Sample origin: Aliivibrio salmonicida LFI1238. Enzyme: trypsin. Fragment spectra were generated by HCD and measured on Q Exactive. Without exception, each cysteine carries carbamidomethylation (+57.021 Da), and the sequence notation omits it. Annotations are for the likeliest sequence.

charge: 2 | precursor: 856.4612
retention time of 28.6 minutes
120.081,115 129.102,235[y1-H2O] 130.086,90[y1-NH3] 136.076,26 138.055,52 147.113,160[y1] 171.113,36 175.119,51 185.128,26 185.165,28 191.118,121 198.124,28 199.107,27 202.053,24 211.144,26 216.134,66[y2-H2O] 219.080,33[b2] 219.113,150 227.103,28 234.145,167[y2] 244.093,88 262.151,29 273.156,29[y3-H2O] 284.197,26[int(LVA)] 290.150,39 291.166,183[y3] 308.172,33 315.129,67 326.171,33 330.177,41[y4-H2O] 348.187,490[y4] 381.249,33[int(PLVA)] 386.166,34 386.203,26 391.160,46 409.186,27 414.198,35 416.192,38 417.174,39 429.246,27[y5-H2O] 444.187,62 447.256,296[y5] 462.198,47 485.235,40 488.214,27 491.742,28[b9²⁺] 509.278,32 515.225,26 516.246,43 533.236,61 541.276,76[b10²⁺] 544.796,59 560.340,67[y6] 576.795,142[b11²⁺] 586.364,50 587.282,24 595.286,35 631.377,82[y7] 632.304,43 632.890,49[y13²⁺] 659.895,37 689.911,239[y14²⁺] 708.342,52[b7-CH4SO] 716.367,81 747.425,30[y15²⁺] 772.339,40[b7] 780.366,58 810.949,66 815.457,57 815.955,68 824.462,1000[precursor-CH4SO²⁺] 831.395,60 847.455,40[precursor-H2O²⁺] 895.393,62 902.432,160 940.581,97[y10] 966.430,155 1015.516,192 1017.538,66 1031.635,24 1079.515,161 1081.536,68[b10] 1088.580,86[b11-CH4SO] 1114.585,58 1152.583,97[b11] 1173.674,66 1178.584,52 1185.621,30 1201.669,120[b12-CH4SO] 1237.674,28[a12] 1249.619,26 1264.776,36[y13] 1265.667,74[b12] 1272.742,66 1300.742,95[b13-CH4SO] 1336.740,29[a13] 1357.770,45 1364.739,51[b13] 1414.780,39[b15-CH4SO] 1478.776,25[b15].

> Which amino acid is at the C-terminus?
Lysine, written K.

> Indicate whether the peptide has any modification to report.
The answer is yes: oxidation on M2.

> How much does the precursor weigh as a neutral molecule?
Taking the proton mass 1.00728 off the m/z and then multiplying by 2 gives 1710.908 Da.

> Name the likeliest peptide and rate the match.
* AM[Oxidation]DNPARPLVAIVGGSK - 99%
Probably co-isolated: AFAGDAVIADNASVM[Oxidation]SR, 2+, precursor 855.91. Ions: 175.119 = y1; 219.113 = b2; 262.151 = y2; 290.150 = b3; 409.186 = y3; 462.198 = b5; 533.236 = b6; 595.286 = y5; 632.304 = b7; 780.366 = y7; 895.393 = y8; 966.430 = y9; 1079.515 = y10; 1178.584 = y11; 1249.619 = y12